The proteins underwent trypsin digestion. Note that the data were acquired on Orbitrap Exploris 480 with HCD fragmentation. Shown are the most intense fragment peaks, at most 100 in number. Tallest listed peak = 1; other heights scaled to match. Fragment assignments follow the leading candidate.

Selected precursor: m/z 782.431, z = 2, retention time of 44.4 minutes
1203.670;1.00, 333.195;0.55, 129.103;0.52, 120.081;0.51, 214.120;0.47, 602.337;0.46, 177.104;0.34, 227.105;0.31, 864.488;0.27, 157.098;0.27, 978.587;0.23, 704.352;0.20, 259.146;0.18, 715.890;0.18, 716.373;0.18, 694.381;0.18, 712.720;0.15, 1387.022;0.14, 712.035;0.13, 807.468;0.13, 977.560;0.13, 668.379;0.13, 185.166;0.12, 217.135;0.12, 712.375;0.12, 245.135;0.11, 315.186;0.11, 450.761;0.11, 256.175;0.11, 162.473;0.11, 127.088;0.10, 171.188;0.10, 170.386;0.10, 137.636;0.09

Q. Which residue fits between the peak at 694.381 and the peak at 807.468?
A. Gap of 113.087 observed, consistent with residue mass 113.084 for leucine or isoleucine (L/I).

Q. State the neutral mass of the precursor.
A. The neutral mass is 1562.847 Da, from (m/z − 1.00728) × 2.

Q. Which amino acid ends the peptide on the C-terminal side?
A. K = lysine.

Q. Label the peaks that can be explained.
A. y6 694.381 | y7 807.468 | y8 864.488 | y11 1203.670 | y11 2+ 602.337 | b2 157.098 | b3 214.120 | a2 129.103 | internal PE 227.105 | imm. F 120.081

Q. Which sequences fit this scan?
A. GVGFPELGIEFVATK (confident)

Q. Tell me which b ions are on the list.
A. b2 and b3.

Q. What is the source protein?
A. Tungsten cofactor oxidoreducase radical SAM maturase (SAMN02745219_02400, A0A1M6IQS3, Desulfofundulus thermosubterraneus), residues 205 to 219.

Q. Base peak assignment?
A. The ion observed at m/z 1203.670 is y11. It represents the last 11 residues (PELGIEFVATK), charge 1+.